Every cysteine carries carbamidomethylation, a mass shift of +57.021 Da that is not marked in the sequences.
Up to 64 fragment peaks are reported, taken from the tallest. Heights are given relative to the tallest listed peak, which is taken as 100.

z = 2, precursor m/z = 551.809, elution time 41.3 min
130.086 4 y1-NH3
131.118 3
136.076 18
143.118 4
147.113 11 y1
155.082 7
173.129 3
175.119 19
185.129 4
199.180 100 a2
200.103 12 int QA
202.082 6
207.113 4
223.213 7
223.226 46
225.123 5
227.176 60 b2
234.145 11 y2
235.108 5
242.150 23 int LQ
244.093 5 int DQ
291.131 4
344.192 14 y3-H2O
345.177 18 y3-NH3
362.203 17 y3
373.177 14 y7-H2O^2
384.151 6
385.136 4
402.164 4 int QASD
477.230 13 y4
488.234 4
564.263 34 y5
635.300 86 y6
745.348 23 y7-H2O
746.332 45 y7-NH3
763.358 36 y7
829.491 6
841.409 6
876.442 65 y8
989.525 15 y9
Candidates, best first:
1. ILLQASDQSK [secure]
Mods: none
Elemental formula: C47H83N13O17
Monoisotopic mass: 1101.6030 Da
Explained intensity: 79%
Protein match: Villin-4 (KK1_016917, A0A151T5S9)
Location: 402-411
Taxon: Cajanus cajan
Precursor neutral mass: 1101.603 Da
Order not fixed by the main ion series: none

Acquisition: The sample comes from Cajanus cajan. Leaf proteomes of pod borer susceptible Cajanus cajan and resistant wild relative Cajanus platycarpus are compared after Helicoverpa armigera herbivory. The design likely includes control and herbivore-fed leaves at time points such as 96 h. Digest: trypsin. The mass spectrometer used for acquisition was Q Exactive HF.